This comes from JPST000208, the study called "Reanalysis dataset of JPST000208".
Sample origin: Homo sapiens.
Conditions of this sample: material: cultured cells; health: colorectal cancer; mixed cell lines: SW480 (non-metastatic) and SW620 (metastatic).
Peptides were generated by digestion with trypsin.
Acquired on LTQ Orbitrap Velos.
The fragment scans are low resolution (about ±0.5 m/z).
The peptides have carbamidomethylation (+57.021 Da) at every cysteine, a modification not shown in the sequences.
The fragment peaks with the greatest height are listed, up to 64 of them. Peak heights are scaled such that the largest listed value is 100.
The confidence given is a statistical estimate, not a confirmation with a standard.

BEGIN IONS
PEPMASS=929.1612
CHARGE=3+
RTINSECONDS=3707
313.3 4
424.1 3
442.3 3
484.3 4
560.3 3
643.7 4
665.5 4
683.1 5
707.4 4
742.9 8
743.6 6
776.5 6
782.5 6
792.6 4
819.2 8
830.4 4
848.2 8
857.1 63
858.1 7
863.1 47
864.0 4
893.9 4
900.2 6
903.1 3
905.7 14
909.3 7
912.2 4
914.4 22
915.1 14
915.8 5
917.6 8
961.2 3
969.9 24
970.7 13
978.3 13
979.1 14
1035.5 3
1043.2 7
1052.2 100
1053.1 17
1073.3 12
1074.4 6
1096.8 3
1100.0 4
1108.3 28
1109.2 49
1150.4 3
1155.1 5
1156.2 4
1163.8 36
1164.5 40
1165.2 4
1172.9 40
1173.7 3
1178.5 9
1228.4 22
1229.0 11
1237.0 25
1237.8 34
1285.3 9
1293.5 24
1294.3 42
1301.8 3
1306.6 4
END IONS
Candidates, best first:
1. AKLEQLFQDEVAKAQQLREEQQR | near certain, 99%
Modifications: none; Calculated monoisotopic mass: 2784.4519 Da; Precursor mass error: +3.6 ppm; Bond coverage: 12 of 22; Species: Homo sapiens; Stretches of unproven order: A1-K2, Q8-D9, K13-E19, Q21-R23
Peak identities: 313.3 -> b(3), 442.3 -> b(4), 560.3 -> y(4), 665.5 -> b(6)-H2O, 707.4 -> y(11)²⁺, 792.6 -> y(13)²⁺, 830.4 -> b(7), 857.1 -> y(14)²⁺, 863.1 -> y(21)³⁺, 914.4 -> y(15)²⁺ or b(16)²⁺, 969.9 -> y(16)-H2O²⁺ or y(16)-NH3²⁺, 978.3 -> y(16)²⁺, 1052.2 -> y(17)²⁺, 1108.3 -> y(18)²⁺, 1163.8 -> y(19)-H2O²⁺, 1172.9 -> y(19)²⁺, 1178.5 -> b(20)²⁺, 1228.4 -> y(20)-H2O²⁺, 1237.0 -> y(20)²⁺, 1293.5 -> y(21)²⁺, 1301.8 -> b(11)